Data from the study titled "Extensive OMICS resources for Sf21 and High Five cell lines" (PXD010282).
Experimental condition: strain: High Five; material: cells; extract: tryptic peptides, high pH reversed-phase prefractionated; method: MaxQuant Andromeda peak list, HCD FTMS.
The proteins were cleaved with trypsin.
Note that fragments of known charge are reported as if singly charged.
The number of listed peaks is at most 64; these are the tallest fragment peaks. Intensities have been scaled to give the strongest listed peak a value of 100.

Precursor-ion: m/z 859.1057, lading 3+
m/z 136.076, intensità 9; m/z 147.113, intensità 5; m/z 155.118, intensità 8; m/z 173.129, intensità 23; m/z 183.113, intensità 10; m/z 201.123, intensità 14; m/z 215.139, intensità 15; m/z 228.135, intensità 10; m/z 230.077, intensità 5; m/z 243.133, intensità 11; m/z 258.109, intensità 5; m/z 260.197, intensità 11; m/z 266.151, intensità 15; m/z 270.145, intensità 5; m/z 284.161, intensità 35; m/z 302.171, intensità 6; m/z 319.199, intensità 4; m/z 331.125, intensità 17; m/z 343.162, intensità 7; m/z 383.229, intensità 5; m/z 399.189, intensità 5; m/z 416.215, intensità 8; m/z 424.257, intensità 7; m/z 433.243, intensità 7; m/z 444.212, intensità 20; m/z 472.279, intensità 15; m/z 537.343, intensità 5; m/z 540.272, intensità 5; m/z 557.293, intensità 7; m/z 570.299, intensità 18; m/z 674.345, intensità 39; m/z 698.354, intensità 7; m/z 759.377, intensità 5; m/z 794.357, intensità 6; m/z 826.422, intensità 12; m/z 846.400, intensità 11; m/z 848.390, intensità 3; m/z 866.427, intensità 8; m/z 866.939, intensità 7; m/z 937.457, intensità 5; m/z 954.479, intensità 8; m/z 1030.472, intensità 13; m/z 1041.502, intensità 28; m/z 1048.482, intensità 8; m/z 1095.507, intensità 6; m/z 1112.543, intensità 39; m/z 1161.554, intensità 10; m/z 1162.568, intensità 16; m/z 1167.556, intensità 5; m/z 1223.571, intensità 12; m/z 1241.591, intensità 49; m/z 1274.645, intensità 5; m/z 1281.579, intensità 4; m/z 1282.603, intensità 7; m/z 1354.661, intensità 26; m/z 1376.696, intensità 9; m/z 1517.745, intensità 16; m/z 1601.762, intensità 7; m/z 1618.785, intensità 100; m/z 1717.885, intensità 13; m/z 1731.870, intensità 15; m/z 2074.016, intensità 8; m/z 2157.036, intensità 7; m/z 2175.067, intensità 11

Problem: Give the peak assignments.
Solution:
147.113	y1
319.199	y3
433.243	y4
570.299	y5
698.354	y6
826.422	y7
954.479	y8
1041.502	y9
1112.543	y10
1241.591	y11
1354.661	y12
1517.745	y13
759.377	y13(2+)
1618.785	y14
1731.870	y15
866.427	y15(2+)
2074.016	y18
2175.067	y19
201.123	b2
302.171	b3
416.215	y4-NH3
937.457	y8-NH3
1095.507	y10-NH3
1223.571	y11-H2O
1601.762	y14-NH3
2157.036	y19-H2O
183.113	b2-H2O
284.161	b3-H2O
383.229	b4-H2O
173.129	a2
215.139	int IT
228.135	int NL
230.077	int DN
243.133	int LE
331.125	int TDN
343.162	int DNL
444.212	int TDNL
136.076	immonium Y

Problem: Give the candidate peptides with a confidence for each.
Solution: LSTVTDNLITYLEASQQQHNATK, 0.99

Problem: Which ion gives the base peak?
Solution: m/z 1618.785 is labelled y14, which refers to the last 14 residues (TYLEASQQQHNATK), charge 1+.

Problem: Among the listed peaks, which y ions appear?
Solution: y1, y3, y4, y5, y6, y7, y8, y9, y10, y11, y12, y13, y14, y15, y18 and y19.

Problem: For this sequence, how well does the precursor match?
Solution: The theoretical value, m/z 859.1048, yields a relative error of +1.1 ppm.

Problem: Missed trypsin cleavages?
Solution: No missed cleavages.